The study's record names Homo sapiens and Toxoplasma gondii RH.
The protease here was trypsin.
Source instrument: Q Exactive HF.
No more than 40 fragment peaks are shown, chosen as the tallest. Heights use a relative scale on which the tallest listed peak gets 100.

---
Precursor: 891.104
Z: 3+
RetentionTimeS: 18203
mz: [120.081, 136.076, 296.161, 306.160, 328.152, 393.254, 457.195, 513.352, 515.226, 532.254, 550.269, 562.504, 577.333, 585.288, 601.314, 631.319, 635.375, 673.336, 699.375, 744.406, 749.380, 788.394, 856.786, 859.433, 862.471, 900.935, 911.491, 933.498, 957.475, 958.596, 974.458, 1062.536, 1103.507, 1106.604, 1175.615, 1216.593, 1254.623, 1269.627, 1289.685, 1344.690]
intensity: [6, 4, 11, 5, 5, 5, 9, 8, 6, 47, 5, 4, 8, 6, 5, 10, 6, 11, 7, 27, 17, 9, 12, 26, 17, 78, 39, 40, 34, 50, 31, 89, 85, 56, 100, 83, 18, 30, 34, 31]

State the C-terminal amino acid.
Arginine, i.e. R.

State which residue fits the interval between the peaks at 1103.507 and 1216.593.
The gap comes to 113.086. The residue that fits is leucine or isoleucine (L/I), residue mass 113.084.

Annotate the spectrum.
306.160 is y2, 532.254 is y4, 631.319 is y5, 744.406 is y6, 859.433 is y7, 974.458 is y8, 1103.507 is y9, 1216.593 is y10, 1344.690 is y11, 900.935 is y15(2+), 957.475 is y16(2+), 515.226 is y4-17, 328.152 is PET internal, 457.195 is PETE internal, 585.288 is PETEK internal, 120.081 is imm F, 136.076 is imm Y

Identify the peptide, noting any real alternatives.
GFLNYYLPETEKLEDDLVPEMR - 0.99